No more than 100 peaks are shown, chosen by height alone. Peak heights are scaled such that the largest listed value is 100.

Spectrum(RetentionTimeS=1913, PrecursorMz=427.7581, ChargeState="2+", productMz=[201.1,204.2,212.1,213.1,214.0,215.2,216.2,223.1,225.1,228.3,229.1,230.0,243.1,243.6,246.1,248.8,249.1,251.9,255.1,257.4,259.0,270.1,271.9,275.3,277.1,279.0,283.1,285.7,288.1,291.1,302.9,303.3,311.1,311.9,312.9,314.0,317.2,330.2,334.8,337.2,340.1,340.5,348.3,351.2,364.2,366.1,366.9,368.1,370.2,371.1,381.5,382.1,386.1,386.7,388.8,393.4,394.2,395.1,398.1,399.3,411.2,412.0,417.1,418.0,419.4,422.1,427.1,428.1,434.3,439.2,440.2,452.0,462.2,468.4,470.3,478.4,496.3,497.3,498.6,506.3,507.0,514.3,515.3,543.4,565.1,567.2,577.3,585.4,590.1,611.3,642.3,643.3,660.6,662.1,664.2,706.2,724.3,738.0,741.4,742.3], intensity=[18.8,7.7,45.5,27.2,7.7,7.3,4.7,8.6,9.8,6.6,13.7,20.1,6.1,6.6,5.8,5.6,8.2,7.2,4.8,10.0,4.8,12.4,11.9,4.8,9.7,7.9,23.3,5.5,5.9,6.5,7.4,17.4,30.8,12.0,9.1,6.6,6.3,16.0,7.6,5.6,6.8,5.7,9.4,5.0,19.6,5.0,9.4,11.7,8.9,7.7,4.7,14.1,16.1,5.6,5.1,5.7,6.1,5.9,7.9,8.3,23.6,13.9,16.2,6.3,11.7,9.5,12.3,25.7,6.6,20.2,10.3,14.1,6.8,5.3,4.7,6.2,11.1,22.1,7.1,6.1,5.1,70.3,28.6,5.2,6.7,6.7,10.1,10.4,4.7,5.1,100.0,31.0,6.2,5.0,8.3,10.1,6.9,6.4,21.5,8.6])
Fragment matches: 642.3 (y7); 514.3 (y5); 643.3 (y7 isotope); 515.3 (y5 isotope); 213.1 (b2); 741.4 (y8); 417.1 (y4); 270.1 (b3); 585.4 (y6); 742.3 (y8 isotope); 204.2 (y2); 418.0 (y4 isotope)
Best candidate: LVGAPNVGK (confidence 0.99)
Chemical formula: C38H67N11O11; Backbone bonds with an ion: 6 of 8; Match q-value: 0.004; Precursor neutral mass: 853.502 Da; Order not shown by the fragments: N6-V7, G8-K9

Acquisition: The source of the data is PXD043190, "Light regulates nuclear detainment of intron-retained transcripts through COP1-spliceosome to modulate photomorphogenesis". The specimen is from Arabidopsis thaliana. Sample details: genotype: DCS5 overexpression (YFP tag); treatment: immunoprecipitation bait DCS5 (YFP tag). The digesting enzyme was trypsin. Mass spectrometer Orbitrap Fusion, fragmentation HCD. Expect fragment mass errors of up to 0.5 m/z.